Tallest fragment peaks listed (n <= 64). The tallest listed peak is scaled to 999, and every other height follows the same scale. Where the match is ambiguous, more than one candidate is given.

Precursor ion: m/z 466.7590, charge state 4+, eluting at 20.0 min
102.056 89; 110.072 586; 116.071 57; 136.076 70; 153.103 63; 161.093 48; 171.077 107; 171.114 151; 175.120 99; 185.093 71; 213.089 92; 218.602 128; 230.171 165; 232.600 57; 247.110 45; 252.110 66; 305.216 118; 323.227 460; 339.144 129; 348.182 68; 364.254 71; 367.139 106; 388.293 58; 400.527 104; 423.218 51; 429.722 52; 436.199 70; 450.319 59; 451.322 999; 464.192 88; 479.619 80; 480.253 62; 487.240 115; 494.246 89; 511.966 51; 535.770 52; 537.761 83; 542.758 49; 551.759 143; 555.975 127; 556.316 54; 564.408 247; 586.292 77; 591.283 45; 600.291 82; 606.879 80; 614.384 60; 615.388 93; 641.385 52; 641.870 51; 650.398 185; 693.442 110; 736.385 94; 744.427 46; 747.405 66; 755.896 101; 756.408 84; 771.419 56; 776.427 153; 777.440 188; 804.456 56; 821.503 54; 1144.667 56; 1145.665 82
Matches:
- (+304.21)-TPDGGHSSQEIK(+304.21) (confidence 0.90)
Mods: a TMTpro tag on the N-terminus and a TMTpro tag on K12
Formula: C67[13C]14H132N18[15N]4O27
Error: +4.6 ppm
Intensity explained: 36%
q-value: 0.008
Taxon: Mus musculus
Measured neutral mass: 1863.007 Da
Residues the ladder does not order: T1-S8
Labelled peaks:
immonium E: 102.056
immonium H: 110.072
GGH internal: 252.110
intact tag: 305.216
GGHS internal: 339.144
DGGH internal: 367.139
y1: 451.322
PDGGH internal: 464.192
y2: 564.408
b9++: 586.292
y3: 693.442
y4: 821.503

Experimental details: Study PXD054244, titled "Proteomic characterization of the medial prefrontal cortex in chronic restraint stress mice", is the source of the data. Organism(s): Mus musculus. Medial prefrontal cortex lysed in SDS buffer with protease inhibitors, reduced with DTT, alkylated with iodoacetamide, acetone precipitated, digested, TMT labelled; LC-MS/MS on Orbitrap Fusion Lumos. Sample conditions: material: medial prefrontal cortex. The digestion used trypsin. MS used: Orbitrap Fusion Lumos.